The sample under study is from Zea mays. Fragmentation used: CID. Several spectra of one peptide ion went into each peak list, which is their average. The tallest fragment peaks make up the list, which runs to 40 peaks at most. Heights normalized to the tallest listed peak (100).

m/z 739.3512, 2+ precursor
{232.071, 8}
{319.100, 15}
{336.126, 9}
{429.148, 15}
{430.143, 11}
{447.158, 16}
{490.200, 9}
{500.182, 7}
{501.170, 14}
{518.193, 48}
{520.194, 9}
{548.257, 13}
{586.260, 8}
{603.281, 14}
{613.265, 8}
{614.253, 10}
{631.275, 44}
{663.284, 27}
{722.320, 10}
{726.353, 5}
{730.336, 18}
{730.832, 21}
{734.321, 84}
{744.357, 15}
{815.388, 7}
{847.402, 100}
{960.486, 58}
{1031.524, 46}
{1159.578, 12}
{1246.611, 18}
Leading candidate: C[+57.0215]ASQAIIADNETGK - 0.99
Modified residues: carbamidomethylation on C1
Elemental formula: C59H100N18O24S
Calculated mass: 1476.6879 Da
Explained intensity: 95%
Bonds covered: 8 of 13
Order not shown by the fragments: C1-A2, N10-K14
Ions assigned: 548.257: y5; 663.284: y6; 734.321: y7; 847.402: y8; 960.486: y9; 1031.524: y10; 1159.578: y11; 1246.611: y12; 232.071: b2; 319.100: b3; 447.158: b4; 518.193: b5; 631.275: b6; 744.357: b7; 815.388: b8; 429.148: b4-H2O; 500.182: b5-H2O; 501.170: b5-NH3; 613.265: b6-H2O; 614.253: b6-NH3; 726.353: b7-H2O; 490.200: a5; 603.281: a6; 730.336: precursor-H2O++; 730.832: precursor-NH3++; 430.143: ADNE internal